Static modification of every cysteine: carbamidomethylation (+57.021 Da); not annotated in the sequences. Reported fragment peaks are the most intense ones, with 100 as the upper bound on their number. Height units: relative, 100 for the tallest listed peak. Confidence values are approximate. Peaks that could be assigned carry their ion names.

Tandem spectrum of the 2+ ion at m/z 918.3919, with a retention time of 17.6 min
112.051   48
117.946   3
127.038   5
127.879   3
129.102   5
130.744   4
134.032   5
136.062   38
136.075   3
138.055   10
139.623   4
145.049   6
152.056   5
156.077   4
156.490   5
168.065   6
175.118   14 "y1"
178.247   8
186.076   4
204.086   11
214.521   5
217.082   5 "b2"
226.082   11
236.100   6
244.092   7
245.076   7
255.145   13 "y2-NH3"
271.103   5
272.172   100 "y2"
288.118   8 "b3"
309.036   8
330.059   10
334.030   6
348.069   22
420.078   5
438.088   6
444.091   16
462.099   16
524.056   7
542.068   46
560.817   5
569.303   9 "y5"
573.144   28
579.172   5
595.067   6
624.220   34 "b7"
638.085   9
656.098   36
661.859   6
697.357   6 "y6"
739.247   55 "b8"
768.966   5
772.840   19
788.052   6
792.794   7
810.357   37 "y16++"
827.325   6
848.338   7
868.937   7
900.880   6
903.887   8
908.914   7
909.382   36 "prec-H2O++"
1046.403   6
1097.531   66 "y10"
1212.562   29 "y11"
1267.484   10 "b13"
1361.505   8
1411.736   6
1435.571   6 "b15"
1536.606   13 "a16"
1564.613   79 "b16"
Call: SEAAAGDDGSQQQPAEPR and a sodium ion in place of a proton (+21.982 Da), position not fixed by the fragments
Estimated probability: 90%
Species: Mus musculus

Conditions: Species: Mus musculus. Conditions of this sample: strain: Min6; material: pancreatic beta cell line cells; treatment: anti-Flag pull-down; extract: Flag immunoprecipitation eluate. The peptides result from digestion with trypsin. Peptides were fragmented with HCD and the spectra were recorded on Orbitrap Fusion Lumos.